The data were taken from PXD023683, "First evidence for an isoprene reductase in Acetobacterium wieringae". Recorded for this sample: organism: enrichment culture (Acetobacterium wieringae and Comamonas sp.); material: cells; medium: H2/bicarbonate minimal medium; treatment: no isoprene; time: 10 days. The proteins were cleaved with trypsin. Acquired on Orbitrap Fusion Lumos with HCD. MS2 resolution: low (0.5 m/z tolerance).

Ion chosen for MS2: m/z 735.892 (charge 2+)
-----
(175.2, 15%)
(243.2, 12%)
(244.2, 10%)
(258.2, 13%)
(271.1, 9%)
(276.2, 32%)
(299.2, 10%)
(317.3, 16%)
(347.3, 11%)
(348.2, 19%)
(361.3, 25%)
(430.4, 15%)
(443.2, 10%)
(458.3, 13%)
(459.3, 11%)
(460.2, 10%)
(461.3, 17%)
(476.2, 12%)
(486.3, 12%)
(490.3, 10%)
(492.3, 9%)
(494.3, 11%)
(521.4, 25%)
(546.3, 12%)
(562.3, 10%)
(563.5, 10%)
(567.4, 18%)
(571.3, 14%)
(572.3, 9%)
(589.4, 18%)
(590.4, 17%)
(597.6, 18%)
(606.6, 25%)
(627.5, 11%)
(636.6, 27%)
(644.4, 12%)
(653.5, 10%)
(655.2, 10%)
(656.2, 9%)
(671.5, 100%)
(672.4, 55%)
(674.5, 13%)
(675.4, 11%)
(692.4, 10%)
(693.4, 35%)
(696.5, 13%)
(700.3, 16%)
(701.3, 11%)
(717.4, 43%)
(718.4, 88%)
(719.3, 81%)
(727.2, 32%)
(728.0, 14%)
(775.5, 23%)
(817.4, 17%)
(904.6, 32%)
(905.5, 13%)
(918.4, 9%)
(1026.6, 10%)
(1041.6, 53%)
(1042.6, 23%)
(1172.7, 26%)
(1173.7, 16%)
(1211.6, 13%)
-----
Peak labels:
| m/z | ion |
|---|---|
| 317.3 | y3 +GIK |
| 546.3 | y5 +TQ |
| 674.5 | y6 +Q |
| 775.5 | y7 +T |
| 904.6 | y8 +E |
| 1041.6 | y9 +H |
| 521.4 | y9(2+) |
| 1172.7 | y10 +M |
| 636.6 | y11(2+) +V |
| 299.2 | b3 +KAV |
| 430.4 | b4 +M |
| 567.4 | b5 +H |
| 696.5 | b6 +E |
| 1026.6 | b9 +TQT |
| 1211.6 | b11 +QG |
| 727.2 | parent-H2O(2+) |
| 905.5 | y8 13C |
| 1042.6 | y9 13C |
| 1173.7 | y10 13C |
Possible sequences: {"KAVMHETQTQGIK": 0.99}
Chemical formula: C62H107N19O20S
Theoretical neutral mass: 1469.7660 Da
Explained intensity: 30%
Bonds covered: 10 of 12
Measured neutral mass: 1469.769 Da
Residues the ladder does not order: K1-A2, I12-K13